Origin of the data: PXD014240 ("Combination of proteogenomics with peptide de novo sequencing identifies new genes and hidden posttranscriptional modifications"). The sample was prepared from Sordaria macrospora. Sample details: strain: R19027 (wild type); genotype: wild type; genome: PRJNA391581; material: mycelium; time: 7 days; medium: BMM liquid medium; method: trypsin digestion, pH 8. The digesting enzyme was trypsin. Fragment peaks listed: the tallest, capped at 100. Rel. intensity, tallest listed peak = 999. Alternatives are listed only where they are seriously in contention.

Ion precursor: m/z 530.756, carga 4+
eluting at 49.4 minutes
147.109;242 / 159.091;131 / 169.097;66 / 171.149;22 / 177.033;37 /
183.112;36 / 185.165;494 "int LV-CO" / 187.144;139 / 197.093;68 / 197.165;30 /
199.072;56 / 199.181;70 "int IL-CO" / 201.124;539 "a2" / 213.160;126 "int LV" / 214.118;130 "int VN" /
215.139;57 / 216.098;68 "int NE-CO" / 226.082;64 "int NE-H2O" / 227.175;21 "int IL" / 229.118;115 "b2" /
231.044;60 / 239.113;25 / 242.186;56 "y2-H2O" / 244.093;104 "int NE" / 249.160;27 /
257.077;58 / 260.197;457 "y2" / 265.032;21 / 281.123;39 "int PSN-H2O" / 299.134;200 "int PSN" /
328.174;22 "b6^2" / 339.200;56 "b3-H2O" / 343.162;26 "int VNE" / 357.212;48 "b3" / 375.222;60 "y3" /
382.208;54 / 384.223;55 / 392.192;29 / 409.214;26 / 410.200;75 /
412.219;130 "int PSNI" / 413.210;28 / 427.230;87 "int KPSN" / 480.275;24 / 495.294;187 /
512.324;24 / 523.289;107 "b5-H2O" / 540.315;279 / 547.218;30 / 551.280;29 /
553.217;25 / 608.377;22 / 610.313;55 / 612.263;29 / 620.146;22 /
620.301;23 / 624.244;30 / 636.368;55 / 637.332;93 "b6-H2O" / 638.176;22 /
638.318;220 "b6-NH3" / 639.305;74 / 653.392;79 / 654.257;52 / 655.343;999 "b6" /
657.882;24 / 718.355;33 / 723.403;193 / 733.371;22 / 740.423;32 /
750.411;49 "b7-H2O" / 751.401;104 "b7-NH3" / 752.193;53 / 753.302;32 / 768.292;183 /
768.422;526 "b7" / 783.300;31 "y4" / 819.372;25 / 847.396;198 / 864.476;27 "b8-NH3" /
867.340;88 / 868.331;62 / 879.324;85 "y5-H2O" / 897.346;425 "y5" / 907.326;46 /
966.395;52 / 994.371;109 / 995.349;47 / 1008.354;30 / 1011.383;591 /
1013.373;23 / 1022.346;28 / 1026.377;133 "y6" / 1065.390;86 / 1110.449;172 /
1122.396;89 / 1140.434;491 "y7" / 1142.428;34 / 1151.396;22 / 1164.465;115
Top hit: DLKPSNILVNENC[Glutathione]DLK
Certainty: 90%
PTMs: glutathionylation on C13 | Elemental formula: C87H146N24O33S2 | Intensity explained: 56% | Bond coverage: 10 of 15 | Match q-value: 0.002 | Source protein: Mitogen-activated protein kinase (SMACR_09127, A0A8S8ZEY7) | Position in protein: 141-156 | Organism: Sordaria macrospora | Precursor neutral mass: 2118.995 Da